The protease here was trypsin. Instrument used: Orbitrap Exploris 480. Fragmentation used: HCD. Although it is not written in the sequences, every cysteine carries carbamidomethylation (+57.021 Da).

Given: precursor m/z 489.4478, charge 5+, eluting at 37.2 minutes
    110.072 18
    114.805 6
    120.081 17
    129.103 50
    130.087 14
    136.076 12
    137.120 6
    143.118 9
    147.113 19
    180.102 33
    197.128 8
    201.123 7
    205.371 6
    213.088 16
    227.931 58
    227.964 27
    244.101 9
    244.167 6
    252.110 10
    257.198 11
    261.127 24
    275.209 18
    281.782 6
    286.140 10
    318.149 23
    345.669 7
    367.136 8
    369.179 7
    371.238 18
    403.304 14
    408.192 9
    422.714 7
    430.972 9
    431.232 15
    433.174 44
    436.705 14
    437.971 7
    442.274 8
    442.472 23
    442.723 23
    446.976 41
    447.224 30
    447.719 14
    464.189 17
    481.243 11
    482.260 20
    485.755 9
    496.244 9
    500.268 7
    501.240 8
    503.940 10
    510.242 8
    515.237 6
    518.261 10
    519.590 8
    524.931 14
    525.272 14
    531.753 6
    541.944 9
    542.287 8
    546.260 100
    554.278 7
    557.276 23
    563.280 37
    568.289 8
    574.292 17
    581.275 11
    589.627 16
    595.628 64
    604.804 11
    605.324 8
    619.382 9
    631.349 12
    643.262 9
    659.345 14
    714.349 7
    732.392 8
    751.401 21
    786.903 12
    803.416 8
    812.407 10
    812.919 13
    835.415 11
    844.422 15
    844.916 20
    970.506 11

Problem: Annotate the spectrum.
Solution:
110.072 → imm(H)
120.081 → imm(F)
129.103 → y1-H2O
130.087 → y1-NH3
147.113 → y1
197.128 → b2-CH4SO
252.110 → internal GGH
257.198 → y2-H2O
261.127 → b2
275.209 → y2
286.140 → internal GLD
318.149 → b3
367.136 → internal DGGH
403.304 → y3
431.232 → b4
433.174 → internal M[Oxidation]GLD
464.189 → internal PDGGH
482.260 → b5-CH4SO
485.755 → y8²⁺
524.931 → y14³⁺
546.260 → b5
554.278 → y9²⁺
563.280 → y15³⁺
595.628 → y16³⁺
604.804 → y10²⁺
619.382 → y5
631.349 → a6
659.345 → b6
786.903 → y14²⁺
835.415 → y15-H2O²⁺
844.422 → y15²⁺
844.916 → y15²⁺ M+1
970.506 → y8

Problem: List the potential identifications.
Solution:
* IM[Oxidation]GLDLPDGGHLTHGFM[Oxidation]TDKKK [99%]

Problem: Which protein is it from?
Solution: Serine hydroxymethyltransferase, cytosolic (Shmt1, P50431, Mus musculus), residues 132 to 153; the same sequence is also encoded elsewhere (other genes: 1).

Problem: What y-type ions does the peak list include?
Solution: y1, y2, y3, y5, y8, y9, y10, y14, y15 and y16.

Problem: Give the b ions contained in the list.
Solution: b2, b3, b4, b5 and b6.

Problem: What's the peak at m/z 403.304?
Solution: m/z 403.304 is y3: the last 3 residues (KKK), charge 1+.